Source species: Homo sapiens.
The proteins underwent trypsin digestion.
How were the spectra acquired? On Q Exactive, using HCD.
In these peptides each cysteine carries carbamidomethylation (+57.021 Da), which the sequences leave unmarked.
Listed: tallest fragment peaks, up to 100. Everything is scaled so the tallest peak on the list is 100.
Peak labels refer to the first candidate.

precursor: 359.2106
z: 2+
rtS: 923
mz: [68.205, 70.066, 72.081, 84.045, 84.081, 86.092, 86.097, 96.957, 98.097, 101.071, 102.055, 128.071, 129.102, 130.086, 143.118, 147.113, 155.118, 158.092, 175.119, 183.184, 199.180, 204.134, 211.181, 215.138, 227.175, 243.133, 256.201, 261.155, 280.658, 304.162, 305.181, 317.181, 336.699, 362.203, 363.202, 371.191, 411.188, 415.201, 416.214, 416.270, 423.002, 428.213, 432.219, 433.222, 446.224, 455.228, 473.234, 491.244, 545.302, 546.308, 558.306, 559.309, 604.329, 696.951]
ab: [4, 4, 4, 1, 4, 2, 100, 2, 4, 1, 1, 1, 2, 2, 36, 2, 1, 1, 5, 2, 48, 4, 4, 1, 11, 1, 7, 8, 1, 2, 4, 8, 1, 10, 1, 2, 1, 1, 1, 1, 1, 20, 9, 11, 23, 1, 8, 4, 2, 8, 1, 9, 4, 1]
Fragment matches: 147.113 (y1 +K); 204.134 (y2 +G); 305.181 (y3 +T); 491.244 (y5 +GE); 604.329 (y6 +L); 227.175 (b2 +LL); 129.102 (y1-18); 130.086 (y1-17); 416.214 (y4-18); 473.234 (y5-18); 199.180 (a2); 256.201 (a3); 84.045 (imm(E-18)); 84.081 (imm(K-17)); 86.097 (imm(L/I)); 102.055 (imm(E))
Proposed sequence: LLGETGK (prob. 70%)
Precursor neutral mass: 716.407 Da